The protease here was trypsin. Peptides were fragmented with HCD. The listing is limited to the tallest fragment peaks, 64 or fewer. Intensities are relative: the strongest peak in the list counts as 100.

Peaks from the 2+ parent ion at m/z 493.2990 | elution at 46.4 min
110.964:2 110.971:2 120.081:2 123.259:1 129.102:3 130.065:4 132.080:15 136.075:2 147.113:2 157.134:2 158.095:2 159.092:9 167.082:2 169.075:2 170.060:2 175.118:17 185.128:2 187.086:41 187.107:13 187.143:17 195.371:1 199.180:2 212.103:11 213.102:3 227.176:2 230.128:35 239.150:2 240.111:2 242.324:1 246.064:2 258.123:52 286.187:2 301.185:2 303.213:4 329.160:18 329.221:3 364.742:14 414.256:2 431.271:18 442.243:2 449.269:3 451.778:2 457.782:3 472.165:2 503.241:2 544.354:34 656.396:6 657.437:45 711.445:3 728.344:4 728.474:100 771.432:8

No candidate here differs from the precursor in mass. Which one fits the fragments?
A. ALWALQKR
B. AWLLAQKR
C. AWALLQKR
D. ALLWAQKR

Answer: C, AWALLQKR.

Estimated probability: 0.99
Ion assignments: [(175.118, "y1 +R"), (303.213, "y2 +K"), (431.271, "y3 +Q"), (544.354, "y4 +L"), (657.437, "y5 +L"), (329.221, "y5²⁺"), (728.474, "y6 +A"), (364.742, "y6²⁺"), (457.782, "y7²⁺ +W"), (258.123, "b2 +AW"), (329.160, "b3 +A"), (442.243, "b4 +L"), (286.187, "y2-NH3"), (711.445, "y6-NH3"), (449.269, "y7-NH3²⁺"), (240.111, "b2-H2O"), (230.128, "a2"), (157.134, "int AL-CO"), (185.128, "int AL"), (199.180, "int LL-CO"), (227.176, "int LL"), (159.092, "immonium W")]